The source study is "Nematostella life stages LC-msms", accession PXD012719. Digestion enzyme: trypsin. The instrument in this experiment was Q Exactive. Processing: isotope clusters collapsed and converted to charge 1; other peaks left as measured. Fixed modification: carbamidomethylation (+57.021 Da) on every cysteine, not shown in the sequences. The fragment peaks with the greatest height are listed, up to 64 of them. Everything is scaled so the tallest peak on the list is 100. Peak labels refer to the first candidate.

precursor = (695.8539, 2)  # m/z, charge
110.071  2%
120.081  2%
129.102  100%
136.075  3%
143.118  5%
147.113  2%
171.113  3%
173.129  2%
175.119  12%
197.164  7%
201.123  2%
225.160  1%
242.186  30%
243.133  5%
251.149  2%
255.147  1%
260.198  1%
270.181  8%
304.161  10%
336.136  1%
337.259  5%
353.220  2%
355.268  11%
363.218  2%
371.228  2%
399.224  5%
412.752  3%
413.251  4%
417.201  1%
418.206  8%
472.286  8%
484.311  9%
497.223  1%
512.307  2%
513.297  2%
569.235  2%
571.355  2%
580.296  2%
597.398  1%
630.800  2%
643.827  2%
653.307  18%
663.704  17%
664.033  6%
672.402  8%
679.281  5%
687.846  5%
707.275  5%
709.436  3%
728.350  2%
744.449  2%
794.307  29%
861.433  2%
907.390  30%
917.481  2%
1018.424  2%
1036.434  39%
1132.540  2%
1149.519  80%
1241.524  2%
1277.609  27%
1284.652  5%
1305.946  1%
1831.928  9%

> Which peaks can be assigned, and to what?
y1 (175.119); y2 (304.161); y5 (707.275); y6 (794.307); y7 (907.390); y8 (1036.434); y9 (1149.519); y10 (1277.609); b2 (242.186); b3 (355.268); b4 (484.311); b5 (597.398); y8-H2O (1018.424); y10-NH3^2 (630.800); b2-NH3 (225.160); b3-H2O (337.259); int LS-CO (173.129); int LS (201.123); int LE (243.133); int KLE-H2O (353.220); int KLE (371.228)

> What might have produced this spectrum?
LKLELSNCEER (almost certain, 99%)

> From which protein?
Ubiquinol-cytochrome C reductase hinge domain-containing protein (NEMVEDRAFT_v1g243558, A7S8G0), residues 59 to 69.

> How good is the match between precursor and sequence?
+0.7 ppm, based on a calculated m/z of 695.8534.